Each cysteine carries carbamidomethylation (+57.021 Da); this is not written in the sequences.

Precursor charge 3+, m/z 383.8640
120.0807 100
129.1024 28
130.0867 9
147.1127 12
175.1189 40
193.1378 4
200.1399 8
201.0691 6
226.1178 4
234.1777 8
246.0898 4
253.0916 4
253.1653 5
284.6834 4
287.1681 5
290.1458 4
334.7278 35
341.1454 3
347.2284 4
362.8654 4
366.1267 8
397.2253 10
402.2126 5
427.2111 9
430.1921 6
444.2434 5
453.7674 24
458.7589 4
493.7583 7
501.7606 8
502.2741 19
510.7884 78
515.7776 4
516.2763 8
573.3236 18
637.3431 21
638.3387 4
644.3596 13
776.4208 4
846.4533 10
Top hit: FDDKAPETVK
Posterior probability: 99%
PTMs: none | Formula: C51H80N12O18 | Calculated mass: 1148.5714 Da | Bond coverage: 6 of 9 | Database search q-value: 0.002 | Protein match: Peptidyl-prolyl cis-trans isomerase B (ppiB, P23869) | Residues: 16-25 | Species: Escherichia coli | Precursor neutral mass: 1148.570 Da | Residues the ladder does not order: D3-K4, P6-E7, T8-V9
Interpreted peaks: 120.0807 F immonium | 129.1024 y1-H2O | 130.0867 y1-NH3 | 147.1127 y1 | 287.1681 y5++ | 347.2284 y3 | 430.1921 internal DDKA | 444.2434 y8++ | 501.7606 y9++ | 573.3236 y5 | 644.3596 y6

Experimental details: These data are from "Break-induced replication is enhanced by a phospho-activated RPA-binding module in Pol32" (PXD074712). Organisms in this study: Escherichia coli and Saccharomyces cerevisiae. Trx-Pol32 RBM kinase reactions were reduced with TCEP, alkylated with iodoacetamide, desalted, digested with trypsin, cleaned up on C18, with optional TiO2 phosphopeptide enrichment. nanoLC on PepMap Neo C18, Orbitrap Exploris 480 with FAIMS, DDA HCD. Sample conditions: material: recombinant Trx-Pol32 RBM (aa 248-264) fusion protein expressed in E. coli; treatment: in vitro kinase reaction with TAP-tagged Cdc7. Cleavage enzyme: trypsin. Recorded with HCD fragmentation (instrument: Orbitrap Exploris 480).